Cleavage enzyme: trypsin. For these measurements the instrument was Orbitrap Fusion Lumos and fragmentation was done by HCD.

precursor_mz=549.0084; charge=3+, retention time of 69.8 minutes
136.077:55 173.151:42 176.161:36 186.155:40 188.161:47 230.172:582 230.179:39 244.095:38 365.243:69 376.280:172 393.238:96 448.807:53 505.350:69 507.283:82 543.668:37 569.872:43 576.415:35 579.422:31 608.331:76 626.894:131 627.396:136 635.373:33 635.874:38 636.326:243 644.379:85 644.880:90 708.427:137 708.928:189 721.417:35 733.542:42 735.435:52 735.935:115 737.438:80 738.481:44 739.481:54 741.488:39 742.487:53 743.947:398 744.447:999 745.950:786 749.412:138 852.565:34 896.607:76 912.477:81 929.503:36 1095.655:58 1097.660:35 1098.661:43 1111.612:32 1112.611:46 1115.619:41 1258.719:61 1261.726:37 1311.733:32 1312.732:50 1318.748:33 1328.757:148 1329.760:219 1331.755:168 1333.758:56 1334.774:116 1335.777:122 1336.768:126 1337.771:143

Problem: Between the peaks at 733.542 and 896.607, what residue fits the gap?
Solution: The two peaks differ by 163.065; this matches tyrosine (Y), residue mass 163.063.

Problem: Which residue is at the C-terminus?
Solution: That is lysine (K).

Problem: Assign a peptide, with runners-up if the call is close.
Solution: [+229.1629]-YNEIYK[+229.1629]K[+229.1629]
Posterior probability: 0.99

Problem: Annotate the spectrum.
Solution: 376.28 is y1+, 733.54 is y2+, 896.61 is y3+, 448.81 is y3++, 505.35 is y4++, 569.87 is y5++, 626.89 is y6++, 393.24 is b1+, 507.28 is b2+, 636.33 is b3+, 749.41 is b4+, 912.48 is b5+, 635.37 is b6++, 365.24 is a1+, 608.33 is a3+, 721.42 is a4+, 136.08 is imm(Y), 230.17 is cleaved tag, 627.40 is y6++ isotope, 635.87 is b6++ isotope